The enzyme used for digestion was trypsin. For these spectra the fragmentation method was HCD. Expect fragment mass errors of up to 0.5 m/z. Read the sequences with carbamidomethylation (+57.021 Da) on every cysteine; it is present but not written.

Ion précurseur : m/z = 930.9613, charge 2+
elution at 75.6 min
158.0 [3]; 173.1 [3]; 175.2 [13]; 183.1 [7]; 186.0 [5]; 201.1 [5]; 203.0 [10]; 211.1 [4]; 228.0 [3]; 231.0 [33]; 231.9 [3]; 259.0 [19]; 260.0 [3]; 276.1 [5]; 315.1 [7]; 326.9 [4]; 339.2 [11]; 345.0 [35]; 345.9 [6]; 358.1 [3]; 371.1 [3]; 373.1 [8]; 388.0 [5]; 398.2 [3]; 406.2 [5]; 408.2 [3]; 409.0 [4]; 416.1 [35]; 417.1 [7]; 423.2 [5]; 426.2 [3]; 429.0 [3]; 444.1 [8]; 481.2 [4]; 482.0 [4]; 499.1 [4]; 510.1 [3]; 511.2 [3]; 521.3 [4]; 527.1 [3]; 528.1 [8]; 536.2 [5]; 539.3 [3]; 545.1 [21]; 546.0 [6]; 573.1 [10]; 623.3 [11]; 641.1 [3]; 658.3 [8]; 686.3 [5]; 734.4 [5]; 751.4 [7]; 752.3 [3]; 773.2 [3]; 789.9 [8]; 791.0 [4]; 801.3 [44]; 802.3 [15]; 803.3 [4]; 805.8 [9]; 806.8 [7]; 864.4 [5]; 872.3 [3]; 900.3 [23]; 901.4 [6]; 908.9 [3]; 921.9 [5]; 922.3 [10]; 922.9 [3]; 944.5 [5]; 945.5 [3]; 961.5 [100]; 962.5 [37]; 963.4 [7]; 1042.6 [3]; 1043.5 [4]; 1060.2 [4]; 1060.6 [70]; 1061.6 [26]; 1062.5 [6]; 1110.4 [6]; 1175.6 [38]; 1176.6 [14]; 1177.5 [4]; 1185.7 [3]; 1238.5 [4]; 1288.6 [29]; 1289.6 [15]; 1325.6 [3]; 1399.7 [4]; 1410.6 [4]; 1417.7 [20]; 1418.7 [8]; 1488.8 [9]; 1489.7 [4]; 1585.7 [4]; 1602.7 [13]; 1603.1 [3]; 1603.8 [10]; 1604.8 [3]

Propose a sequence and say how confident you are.
M[Oxidation]E[Dehydrated]NAELDVPIQSIFTR
ID confidence: very likely

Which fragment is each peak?
961.5	y8
1060.6	y9
801.3	b7
1175.6	y10
962.5	y8 M+1
416.1	a4
345.0	a3
231.0	a2
1288.6	y11
1061.6	y9 M+1
900.3	b8
545.1	a5
1417.7	y12
259.0	b2
802.3	b7 M+1
1289.6	y11 M+1
1176.6	y10 M+1
1602.7	y14
175.2	y1
623.3	y5
573.1	b5
1488.8	y13
444.1	b4
373.1	b3
1418.7	y12 M+1
658.3	a6
751.4	y6
1110.4	b10
901.4	b8 M+1
686.3	b6
921.9	p-H2O^2
276.1	y2
734.4	y6-NH3
864.4	y7
944.5	y8-NH3
406.2	y3-NH3
536.2	y4
423.2	y3
1585.7	b14
1043.5	y9-NH3
1238.5	b11
1399.7	y12-H2O
1489.7	y13 M+1
426.2	b4-H2O
1042.6	y9-H2O
158.0	y1-NH3
945.5	y8-NH3 M+1
752.3	y6 M+1
1325.6	b12
773.2	a7
872.3	a8